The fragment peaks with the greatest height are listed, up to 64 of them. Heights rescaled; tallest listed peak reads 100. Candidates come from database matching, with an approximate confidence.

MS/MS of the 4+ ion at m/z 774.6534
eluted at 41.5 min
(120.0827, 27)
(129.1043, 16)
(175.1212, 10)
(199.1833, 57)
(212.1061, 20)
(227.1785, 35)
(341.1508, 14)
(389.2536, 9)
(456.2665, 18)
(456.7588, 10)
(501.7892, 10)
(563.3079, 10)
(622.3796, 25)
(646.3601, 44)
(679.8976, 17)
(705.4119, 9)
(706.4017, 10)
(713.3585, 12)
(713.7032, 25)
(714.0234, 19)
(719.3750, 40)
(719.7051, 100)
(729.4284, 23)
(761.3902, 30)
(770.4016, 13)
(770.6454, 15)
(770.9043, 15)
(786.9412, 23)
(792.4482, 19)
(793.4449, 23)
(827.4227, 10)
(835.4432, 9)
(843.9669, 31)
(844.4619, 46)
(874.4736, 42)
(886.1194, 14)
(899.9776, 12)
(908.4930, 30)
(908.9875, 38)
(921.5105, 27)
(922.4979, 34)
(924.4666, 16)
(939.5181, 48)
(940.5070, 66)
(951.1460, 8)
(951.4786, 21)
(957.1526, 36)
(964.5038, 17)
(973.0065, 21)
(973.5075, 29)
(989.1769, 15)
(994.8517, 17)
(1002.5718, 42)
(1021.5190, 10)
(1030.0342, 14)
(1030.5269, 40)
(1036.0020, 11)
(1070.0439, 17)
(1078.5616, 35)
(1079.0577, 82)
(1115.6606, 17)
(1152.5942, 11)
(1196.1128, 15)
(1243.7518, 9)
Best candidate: ILVNHQSFPNEEN(+0.98)DVDKIKLDQETLR (prob. 0.55); alternatively ILVNHQSFPN(+0.98)EENDVDKIKLDQETLR (prob. 0.40)
Peak assignments (best match): Imm-F = 120.08, y1 = 175.12, a2 = 199.18, int. PN = 212.11, b2 = 227.18, int. PNE = 341.15, y3 = 389.25, y8^2 = 501.79, y14^3 = 563.31, y10^2 = 622.38, y5 = 646.36, y11^2 = 679.90, b6 = 705.41, y18^3 = 719.71, y12^2 = 729.43, y6 = 761.39, precursor-17^4 = 770.40, precursor-17^4 isotope = 770.65, y13^2 = 786.94, b7 = 792.45, y14-18^2 = 835.44, y14^2 = 844.46, y7 = 874.47, y22^3 = 886.12, y15-18^2 = 899.98, y15^2 = 908.99, b8-18 = 921.51, b8-17 = 922.50, b8 = 939.52, y24^3 = 957.15, y16-18^2 = 964.50, y16^2 = 973.51, y25^3 = 994.85, y8 = 1002.57, y17-18^2 = 1021.52, y17^2 = 1030.53, y18-18^2 = 1070.04, y18^2 = 1079.06, y9 = 1115.66, y19^2 = 1152.59, y20^2 = 1196.11, y10 = 1243.75

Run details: Taxonomy: Homo sapiens. Enzyme used for proteolysis: trypsin. Method used for fragmentation: HCD.